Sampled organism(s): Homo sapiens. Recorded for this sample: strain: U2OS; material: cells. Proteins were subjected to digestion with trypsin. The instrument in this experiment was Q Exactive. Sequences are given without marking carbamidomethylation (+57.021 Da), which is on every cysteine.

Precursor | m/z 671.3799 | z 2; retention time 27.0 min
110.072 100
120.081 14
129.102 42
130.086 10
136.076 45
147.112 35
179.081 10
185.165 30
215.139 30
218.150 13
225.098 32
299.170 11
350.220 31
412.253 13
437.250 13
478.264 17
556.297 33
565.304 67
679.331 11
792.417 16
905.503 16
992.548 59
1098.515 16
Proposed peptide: VIHSILNSPYAK - 0.99
PTMs: none
Theoretical neutral mass: 1340.7452 Da
Share of listed intensity explained: 86%
Bond coverage: 8 of 11
Order taken from the database: V1-H3, P9-Y10
What each peak is: 147.112 [y(1)]; 218.150 [y(2)]; 478.264 [y(4)]; 565.304 [y(5)]; 679.331 [y(6)]; 792.417 [y(7)]; 905.503 [y(8)]; 992.548 [y(9)]; 350.220 [b(3)]; 437.250 [b(4)]; 129.102 [y(1)-H2O]; 130.086 [y(1)-NH3]; 556.297 [y(10)-H2O²⁺]; 185.165 [a(2)]; 225.098 [int. HS]; 110.072 [immonium H]; 136.076 [immonium Y]